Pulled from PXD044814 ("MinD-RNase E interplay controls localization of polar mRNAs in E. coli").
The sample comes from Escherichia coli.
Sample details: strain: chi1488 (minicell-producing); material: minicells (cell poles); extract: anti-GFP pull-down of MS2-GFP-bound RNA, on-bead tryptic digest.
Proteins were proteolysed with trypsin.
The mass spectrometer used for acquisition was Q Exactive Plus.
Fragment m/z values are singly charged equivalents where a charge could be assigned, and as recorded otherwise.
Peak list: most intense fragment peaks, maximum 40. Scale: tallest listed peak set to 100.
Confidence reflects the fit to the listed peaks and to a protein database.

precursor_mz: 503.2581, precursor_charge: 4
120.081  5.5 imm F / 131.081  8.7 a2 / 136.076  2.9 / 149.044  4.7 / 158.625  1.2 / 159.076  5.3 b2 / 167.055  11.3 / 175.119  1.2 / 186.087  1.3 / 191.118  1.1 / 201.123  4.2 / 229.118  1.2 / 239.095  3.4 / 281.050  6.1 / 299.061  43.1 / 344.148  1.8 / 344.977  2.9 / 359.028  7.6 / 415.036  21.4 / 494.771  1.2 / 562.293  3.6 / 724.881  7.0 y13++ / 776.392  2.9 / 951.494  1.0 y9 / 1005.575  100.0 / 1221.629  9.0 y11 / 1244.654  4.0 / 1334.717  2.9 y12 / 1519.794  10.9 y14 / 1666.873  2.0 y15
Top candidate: SAGGAFANINRPVSGPTHEK (prob. 90%)
Theoretical neutral mass: 2009.0079 Da
Precursor mass error: -2.3 ppm
Matched intensity: 19%
From protein: Disulfide-bond oxidoreductase YghU (yghU, Q46845)
Protein positions: 17-36